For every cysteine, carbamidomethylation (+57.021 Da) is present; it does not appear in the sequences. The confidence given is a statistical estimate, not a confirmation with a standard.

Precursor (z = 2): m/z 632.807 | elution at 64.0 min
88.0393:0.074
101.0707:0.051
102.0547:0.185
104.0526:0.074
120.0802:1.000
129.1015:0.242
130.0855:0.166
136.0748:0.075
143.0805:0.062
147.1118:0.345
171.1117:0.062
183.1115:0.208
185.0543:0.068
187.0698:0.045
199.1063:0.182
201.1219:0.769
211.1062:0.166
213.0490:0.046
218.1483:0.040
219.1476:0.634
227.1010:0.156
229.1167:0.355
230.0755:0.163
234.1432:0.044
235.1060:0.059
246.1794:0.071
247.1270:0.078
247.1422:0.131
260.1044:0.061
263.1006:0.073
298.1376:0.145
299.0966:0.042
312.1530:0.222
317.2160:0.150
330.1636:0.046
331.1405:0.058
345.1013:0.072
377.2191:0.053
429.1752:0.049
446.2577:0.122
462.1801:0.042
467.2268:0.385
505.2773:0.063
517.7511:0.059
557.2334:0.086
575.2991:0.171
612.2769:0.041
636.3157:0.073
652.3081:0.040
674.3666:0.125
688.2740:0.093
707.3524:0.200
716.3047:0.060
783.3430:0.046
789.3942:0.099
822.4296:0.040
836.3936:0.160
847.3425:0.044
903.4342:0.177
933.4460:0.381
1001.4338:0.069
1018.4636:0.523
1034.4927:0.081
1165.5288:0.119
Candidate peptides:
1) VFDNDVEEGLK (firm)
Modified residues: none
Elemental formula: C55H85N13O21
Monoisotopic mass: 1263.5983 Da
Intensity explained: 45%
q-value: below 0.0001
Taxon: Sparus aurata
Measured neutral mass: 1263.599 Da
Assigned peaks: immonium D at 88.04, immonium E at 102.05, immonium F at 120.08, y1-H2O at 129.10, y1-NH3 at 130.09, y1 at 147.11, a2 at 219.15, b2 at 247.14, y3 at 317.22, int DND at 345.10, y4 at 446.26, y5 at 575.30, y6 at 674.37, y7 at 789.39, y8 at 903.43, y9-NH3 at 1001.43, y9 at 1018.46, y10 at 1165.53

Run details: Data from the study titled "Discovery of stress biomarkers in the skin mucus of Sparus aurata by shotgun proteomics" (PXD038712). The origin of the sample is Sparus aurata. Conditions of this sample: material: skin mucus; treatment: repeated net-handling. Cleavage enzyme: trypsin. The measurements were made on Q Exactive.